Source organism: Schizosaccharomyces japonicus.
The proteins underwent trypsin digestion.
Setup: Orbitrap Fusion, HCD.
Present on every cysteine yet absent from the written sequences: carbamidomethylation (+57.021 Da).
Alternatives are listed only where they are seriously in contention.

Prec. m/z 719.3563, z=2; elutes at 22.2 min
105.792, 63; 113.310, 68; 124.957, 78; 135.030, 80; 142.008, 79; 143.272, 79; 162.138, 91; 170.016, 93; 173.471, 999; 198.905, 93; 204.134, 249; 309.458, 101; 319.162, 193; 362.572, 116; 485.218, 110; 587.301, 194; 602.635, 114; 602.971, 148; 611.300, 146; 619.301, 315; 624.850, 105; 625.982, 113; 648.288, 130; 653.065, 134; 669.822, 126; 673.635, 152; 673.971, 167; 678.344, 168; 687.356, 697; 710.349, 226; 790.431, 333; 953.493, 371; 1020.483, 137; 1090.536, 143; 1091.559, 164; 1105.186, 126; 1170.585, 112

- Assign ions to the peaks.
  204.13 = y2 +GK; 319.16 = y3 +N(deam); 790.43 = y8; 953.49 = y9 +Y; 619.30 = y11++ +M(ox)H; 669.82 = y12++ +T; 485.22 = b4; 648.29 = b5 +Y; 1020.48 = b9; 587.30 = y11-CH4SO++; 1170.59 = b11-CH4SO; 687.36 = parent-CH4SO++; 710.35 = parent-H2O++

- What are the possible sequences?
  VTM(ox)HYTGTLVN(deam)GK - confident, 98%

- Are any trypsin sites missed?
  Zero.

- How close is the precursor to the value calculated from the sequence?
  Theoretical m/z = 719.3558, thus error = +0.8 ppm.

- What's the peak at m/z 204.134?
  The ion at m/z 204.134 is y2, corresponding to the last 2 residues (GK), charge 1+.